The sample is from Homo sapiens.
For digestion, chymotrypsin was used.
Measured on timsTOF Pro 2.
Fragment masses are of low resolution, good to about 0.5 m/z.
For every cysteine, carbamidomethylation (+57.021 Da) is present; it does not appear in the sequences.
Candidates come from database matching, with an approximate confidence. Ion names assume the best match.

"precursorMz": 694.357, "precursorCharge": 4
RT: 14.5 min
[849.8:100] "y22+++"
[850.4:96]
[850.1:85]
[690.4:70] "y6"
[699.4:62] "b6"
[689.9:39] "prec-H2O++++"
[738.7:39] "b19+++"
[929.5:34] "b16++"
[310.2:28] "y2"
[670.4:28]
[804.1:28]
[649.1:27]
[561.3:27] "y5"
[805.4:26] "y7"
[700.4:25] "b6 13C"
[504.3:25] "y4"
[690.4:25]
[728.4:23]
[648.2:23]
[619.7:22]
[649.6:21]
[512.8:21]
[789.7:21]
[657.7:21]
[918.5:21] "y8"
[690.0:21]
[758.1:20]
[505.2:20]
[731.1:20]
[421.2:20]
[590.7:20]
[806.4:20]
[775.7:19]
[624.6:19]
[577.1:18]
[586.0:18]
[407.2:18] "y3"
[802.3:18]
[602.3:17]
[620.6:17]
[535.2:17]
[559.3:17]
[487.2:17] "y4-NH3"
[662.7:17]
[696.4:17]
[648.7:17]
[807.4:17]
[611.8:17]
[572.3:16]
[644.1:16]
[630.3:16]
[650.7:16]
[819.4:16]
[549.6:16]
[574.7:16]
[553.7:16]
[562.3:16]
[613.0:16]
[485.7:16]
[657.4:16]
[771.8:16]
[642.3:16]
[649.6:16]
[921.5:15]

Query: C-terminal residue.
Tyrosine, symbol Y.

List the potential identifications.
VKLNEDKPKETKSEETLDEGPPKY (very strong, 99%)

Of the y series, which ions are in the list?
y2, y3, y4, y5, y6, y7, y8 and y22.